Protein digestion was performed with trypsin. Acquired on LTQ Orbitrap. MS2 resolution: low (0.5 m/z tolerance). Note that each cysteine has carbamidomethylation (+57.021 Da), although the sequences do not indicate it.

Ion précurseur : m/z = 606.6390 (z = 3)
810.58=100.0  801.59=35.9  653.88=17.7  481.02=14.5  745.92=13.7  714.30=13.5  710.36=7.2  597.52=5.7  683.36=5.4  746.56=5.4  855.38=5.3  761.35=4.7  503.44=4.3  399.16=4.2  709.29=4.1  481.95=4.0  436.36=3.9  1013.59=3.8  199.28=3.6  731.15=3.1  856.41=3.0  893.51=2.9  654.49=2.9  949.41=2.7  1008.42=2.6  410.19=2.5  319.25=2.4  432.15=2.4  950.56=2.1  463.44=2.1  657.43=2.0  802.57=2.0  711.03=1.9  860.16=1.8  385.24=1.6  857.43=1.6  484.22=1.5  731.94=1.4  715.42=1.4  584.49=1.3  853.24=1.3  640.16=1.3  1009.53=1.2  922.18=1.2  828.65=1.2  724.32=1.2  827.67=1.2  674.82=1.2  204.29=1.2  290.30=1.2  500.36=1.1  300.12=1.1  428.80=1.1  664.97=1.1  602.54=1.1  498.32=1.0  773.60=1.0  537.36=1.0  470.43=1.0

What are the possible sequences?
VVEAIPAVADEKS[Phospho]PQGK
Estimated confidence: 99%

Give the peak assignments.
* 199.28 = b2
* 399.16 = b4
* 653.88 = y12(2+)
* 710.36 = y13(2+)
* 745.92 = y14(2+)
* 801.59 = y15-H2O(2+)
* 810.58 = y15(2+)